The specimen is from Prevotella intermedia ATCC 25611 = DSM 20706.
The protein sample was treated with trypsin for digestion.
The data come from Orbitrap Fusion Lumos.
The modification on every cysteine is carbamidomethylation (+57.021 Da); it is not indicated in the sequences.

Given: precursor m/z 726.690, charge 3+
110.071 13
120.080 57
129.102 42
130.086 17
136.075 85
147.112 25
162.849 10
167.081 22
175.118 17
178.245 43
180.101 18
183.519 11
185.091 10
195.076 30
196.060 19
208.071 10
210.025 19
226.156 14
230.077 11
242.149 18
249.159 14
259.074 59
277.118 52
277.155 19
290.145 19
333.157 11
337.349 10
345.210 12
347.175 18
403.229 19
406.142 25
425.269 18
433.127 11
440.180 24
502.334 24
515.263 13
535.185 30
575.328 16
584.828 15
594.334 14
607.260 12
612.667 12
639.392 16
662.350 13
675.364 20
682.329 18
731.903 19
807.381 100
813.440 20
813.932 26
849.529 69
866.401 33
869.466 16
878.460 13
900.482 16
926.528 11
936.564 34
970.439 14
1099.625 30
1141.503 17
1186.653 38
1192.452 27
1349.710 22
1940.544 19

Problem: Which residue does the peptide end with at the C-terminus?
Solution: K, lysine.

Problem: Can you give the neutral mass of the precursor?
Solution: 2177.048 Da. Working: subtract the proton mass 1.00728 from the m/z, then multiply by 3.

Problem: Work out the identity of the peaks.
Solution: {"147.112": "y1+ +K", "502.334": "y4+ +NLK", "639.392": "y5+ +H", "849.529": "y7+ +PL", "425.269": "y7++", "936.564": "y8+ +S", "1099.625": "y9+ +Y", "1186.653": "y10+ +S", "1349.710": "y11+ +Y", "675.364": "y11++", "731.903": "y12++ +L", "813.440": "y13++ +Y", "129.102": "y1-H2O+", "130.086": "y1-NH3+", "584.828": "y10-H2O++", "259.074": "b2-H2O+", "406.142": "b3-H2O+", "535.185": "b4-H2O+", "167.081": "internal SP-H2O", "185.091": "internal SP", "249.159": "internal YL-CO", "277.118": "internal FE", "277.155": "internal YL", "440.180": "internal FEY", "575.328": "internal PLHNL", "110.071": "Imm-H", "120.080": "Imm-F", "136.075": "Imm-Y"}

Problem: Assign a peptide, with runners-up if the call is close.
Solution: EM[+15.9949]FEYLYSYSPLHNLKK [near certain]

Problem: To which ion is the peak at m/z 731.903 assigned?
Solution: The annotation at m/z 731.903 is y12++, which stands for the last 12 residues (LYSYSPLHNLKK), charge 2+.

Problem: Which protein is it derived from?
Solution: prolyl oligopeptidase (D2S45_03115, A0A3R8HQD1), residues 606 to 622; number of other genes with the same peptide: 13.

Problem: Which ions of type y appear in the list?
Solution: y1, y4, y5, y7, y8, y9, y10, y11, y12 and y13.